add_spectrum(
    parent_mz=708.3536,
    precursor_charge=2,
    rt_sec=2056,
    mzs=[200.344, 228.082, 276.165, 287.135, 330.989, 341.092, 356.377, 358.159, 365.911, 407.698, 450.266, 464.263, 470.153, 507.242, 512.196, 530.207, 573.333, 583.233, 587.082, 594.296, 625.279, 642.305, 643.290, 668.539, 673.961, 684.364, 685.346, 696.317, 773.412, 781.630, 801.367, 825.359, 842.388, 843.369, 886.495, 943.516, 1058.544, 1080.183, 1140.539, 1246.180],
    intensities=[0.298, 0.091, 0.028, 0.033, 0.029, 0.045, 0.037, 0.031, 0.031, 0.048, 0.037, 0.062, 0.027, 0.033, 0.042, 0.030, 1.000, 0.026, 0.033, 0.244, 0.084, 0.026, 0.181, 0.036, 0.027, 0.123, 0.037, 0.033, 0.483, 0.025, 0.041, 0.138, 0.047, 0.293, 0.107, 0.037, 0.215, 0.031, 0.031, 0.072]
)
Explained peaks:
ion	m/z
y5	573.333
y7	773.412
b8	843.369
y11++	594.296
y10	1058.544
b6	643.290
b8-H2O	825.359
y6-H2O	684.364
y8	886.495
b6-H2O	625.279
b5-H2O	512.196
y9	943.516
y6-NH3	685.346
b7-H2O	696.317
b3	358.159
b11	1140.539
b5	530.207
y2	276.165
Call: DLEN(deam)GLAEPSITR, probability 99%
Modifications: deamidation on N4
Error: -0.9 ppm
Matched intensity: 73%
Bonds covered: 7 of 12
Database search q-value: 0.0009
Source protein: Uncharacterized protein (A0A8R1WF36)
Species: Bombyx mori

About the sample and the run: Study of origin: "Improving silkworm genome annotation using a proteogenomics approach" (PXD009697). Derived from Bombyx mori. Cleavage enzyme: trypsin. The measurements were made on LTQ Orbitrap.